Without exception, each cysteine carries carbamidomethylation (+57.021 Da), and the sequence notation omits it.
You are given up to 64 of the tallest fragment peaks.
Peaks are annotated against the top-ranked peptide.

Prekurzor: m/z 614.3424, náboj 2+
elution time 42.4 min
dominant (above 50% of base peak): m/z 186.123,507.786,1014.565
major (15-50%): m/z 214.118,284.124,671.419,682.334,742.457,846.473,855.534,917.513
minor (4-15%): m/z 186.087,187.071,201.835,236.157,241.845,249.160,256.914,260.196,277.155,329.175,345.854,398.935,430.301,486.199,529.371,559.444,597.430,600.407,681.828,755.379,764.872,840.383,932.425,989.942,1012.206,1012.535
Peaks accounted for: 260.196 [y2 +LK], 430.301 [y4 +GL], 529.371 [y5 +V], 600.407 [y6 +A], 846.473 [y8 +DM], 917.513 [y9 +A], 1014.565 [y10 +P], 507.786 [y10 2+], 214.118 [b2 +NV], 186.123 [a2], 187.071 [int(AD)], 284.124 [int(PAD)], 486.199 [int(PADMA)]
Sequence: NVPADMAVGLLK 0.99
Modified residues: none | Precursor error: +0.8 ppm | Intensity explained: 65% | Bond coverage: 7 of 11 | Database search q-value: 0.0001 | Organism: Chaetomium thermophilum | Precursor neutral mass: 1226.670 Da | Residues whose order the peaks leave open: N1-V2, D5-M6, G9-L10, L11-K12

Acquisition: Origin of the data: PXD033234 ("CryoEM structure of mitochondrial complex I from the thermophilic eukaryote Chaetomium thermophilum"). The biological source of the sample is Thermochaetoides thermophila. Conditions of this sample: material: purified mitochondrial complex I. Digest: trypsin. Fragment spectra were generated by HCD and measured on Orbitrap Fusion Lumos.